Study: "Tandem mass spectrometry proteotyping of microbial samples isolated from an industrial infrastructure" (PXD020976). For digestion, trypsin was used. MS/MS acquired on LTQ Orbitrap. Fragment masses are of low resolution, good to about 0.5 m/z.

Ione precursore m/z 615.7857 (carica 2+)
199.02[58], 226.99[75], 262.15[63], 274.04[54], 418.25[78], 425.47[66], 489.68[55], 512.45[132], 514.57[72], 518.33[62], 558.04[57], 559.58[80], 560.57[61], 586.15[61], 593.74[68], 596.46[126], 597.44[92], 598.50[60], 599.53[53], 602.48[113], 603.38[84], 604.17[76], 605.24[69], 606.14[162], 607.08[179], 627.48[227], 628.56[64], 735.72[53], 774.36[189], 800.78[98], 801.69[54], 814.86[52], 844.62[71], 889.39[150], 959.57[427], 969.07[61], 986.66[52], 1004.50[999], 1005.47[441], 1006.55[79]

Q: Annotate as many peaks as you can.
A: 262.15 [y2+ +SR], 425.47 [y3+ +Y], 512.45 [y4+ +S], 627.48 [y5+ +D], 774.36 [y6+ +F], 889.39 [y7+ +D], 1004.50 [y8+ +D], 559.58 [y9++ +L], 607.08 [prec-H2O++], 628.56 [y5+ 13C], 1005.47 [y8+ 13C]

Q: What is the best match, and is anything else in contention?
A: {"LLDDFDSYSR": "confident"}

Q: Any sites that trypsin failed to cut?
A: None present.

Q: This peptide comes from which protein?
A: 30 kDa heat shock protein (LEL_00192, A0A168JN00, Akanthomyces lecanii), residues 22 to 31.

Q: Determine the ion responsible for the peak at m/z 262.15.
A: m/z 262.15 is assigned as y2+, that is, the last 2 residues (SR), charge 1+.

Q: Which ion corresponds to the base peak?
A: m/z 1004.50: y8+, the last 8 residues (DDFDSYSR), charge 1+.